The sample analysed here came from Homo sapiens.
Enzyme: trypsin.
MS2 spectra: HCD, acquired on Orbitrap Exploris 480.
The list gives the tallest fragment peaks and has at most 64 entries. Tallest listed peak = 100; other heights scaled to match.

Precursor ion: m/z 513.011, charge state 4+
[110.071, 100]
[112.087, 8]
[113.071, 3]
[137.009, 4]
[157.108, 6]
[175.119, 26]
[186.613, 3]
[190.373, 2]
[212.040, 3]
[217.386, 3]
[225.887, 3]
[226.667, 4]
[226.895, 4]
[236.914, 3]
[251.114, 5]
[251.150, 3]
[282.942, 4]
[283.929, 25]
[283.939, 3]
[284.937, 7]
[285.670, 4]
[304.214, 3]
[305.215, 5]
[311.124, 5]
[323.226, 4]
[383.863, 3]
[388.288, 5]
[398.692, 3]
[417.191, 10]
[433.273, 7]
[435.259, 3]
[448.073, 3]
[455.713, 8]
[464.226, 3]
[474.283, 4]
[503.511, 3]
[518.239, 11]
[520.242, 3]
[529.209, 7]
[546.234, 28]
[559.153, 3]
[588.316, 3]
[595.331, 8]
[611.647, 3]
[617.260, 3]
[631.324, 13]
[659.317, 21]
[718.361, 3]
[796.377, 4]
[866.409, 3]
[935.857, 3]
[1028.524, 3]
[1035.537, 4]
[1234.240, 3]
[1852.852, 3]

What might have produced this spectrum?
RMEELHNQEM[Oxidation]QK[TMTpro]R
Assignment confidence: 99%
Next best: none found

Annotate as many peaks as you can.
- imm H, 110.071
- imm R-NH3, 112.087
- y1-H2O, 157.108
- y1, 175.119
- internal LH, 251.150
- y2^2, 304.214
- tag ion, 305.215
- b6^2, 398.692
- b3, 417.191
- b7^2, 455.713
- a4, 518.239
- b4-NH3, 529.209
- b4, 546.234
- a5, 631.324
- b5, 659.317
- b6, 796.377

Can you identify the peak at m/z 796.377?
At m/z 796.377 the ion is b6, which denotes the first 6 residues (RMEELH), charge 1+.

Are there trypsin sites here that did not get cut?
missed=2; after R1 and K12.

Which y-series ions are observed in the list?
y1 and y2.

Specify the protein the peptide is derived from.
Splicing factor, proline- and glutamine-rich (SFPQ, P23246), residues 548 to 560.